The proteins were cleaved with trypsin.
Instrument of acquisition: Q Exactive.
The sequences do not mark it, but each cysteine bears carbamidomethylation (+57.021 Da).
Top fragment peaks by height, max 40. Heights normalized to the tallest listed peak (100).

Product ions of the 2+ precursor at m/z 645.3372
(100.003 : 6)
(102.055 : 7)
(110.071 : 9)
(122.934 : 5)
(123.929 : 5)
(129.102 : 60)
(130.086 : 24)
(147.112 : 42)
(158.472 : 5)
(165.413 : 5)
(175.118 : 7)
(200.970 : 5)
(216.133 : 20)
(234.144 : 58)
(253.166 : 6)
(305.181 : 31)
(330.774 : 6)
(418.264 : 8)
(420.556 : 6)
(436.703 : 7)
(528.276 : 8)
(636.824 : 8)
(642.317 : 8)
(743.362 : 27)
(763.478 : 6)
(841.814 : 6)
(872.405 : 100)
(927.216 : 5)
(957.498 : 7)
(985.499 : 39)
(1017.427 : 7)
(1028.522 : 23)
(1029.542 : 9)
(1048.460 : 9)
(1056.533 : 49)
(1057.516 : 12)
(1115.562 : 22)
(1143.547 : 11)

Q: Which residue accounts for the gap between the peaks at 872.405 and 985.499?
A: Delta = 113.094; match: leucine or isoleucine (L/I) (residue mass 113.084).

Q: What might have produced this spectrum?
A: LREENTELASK (confidence 99%)

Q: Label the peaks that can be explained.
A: b7 (872.405), y1-H2O (129.102), y2 (234.144), b9 (1056.533), y1 (147.112), b8 (985.499), y3 (305.181), b6 (743.362), y1-NH3 (130.086), a10 (1115.562), y2-H2O (216.133), b10 (1143.547), b5 (642.317), precursor-NH3++ (636.824), y4 (418.264), b4 (528.276), b7++ (436.703), a8 (957.498), E immonium (102.055), b2-NH3 (253.166)

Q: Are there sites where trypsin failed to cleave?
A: Cleavage did not occur after R2; the total is 1.

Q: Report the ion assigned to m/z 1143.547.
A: m/z 1143.547 is b10: the first 10 residues (LREENTELAS), charge 1+.

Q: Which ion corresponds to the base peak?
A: The peak at m/z 872.405 is b7: the first 7 residues (LREENTE), charge 1+.